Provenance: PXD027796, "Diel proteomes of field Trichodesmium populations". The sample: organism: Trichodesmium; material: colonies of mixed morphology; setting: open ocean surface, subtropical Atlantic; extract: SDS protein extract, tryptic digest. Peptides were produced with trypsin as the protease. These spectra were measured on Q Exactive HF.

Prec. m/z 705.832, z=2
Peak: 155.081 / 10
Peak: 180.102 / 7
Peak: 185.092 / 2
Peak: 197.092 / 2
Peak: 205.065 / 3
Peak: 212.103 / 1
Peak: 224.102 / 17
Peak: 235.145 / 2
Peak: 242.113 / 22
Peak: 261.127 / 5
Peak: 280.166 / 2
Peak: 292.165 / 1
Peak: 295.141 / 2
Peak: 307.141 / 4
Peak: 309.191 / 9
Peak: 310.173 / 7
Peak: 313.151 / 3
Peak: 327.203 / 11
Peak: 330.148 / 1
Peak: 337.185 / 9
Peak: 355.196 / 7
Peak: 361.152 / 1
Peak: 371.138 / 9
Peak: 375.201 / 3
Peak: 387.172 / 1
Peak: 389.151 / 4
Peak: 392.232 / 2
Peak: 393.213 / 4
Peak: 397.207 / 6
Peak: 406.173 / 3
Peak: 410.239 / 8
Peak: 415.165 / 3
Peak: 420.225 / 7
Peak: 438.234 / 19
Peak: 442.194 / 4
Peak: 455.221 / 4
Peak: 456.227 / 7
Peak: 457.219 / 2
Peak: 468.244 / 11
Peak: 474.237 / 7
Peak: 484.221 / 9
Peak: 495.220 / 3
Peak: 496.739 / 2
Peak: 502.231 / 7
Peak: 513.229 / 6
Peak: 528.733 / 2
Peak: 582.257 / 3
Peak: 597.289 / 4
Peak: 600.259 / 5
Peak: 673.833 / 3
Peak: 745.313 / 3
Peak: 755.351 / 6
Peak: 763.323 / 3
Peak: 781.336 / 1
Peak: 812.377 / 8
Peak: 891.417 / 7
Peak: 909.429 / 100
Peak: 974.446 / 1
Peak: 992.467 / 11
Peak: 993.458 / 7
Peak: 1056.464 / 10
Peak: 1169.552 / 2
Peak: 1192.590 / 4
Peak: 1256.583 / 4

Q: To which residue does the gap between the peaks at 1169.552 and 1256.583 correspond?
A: The residue mass of serine (S) is 87.032, which matches the gap of 87.031.

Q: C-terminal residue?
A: It is lysine (K).

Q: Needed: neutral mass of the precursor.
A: 1409.649 Da; that is (m/z − 1.00728) times 2.

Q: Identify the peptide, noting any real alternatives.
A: GPSLM[+15.9949]PGGTEASYK [near certain]

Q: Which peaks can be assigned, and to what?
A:
909.43 → y9
242.11 → b3
438.23 → b5-CH4SO
224.10 → b3-H2O
327.20 → a4
992.47 → y10-CH4SO
468.24 → y4
155.08 → b2
1056.46 → y10
484.22 → b5-H2O
337.19 → b4-H2O
812.38 → y8
502.23 → b5
355.20 → b4
474.24 → a5
891.42 → y9-H2O
310.17 → y2
397.21 → y3
755.35 → y7
513.23 → internal PGGTEA
261.13 → internal LM[+15.9949]
597.29 → y5
455.22 → y9 2+
442.19 → internal PGGTE
1256.58 → y12
673.83 → parent-CH4SO 2+
313.15 → internal PGGT
185.09 → internal PS
1169.55 → y11
496.74 → y10-CH4SO 2+
528.73 → y10 2+
292.17 → y2-H2O
212.10 → internal PGG

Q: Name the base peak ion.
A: Ion y9 is the peak at m/z 909.429: the last 9 residues (PGGTEASYK), charge 1+.

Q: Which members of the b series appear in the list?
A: b2, b3, b4 and b5.

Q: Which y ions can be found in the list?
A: y2, y3, y4, y5, y7, y8, y9, y10, y11 and y12.

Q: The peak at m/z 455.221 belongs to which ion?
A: m/z 455.221 is labelled y9 2+, which refers to the last 9 residues (PGGTEASYK), charge 2+.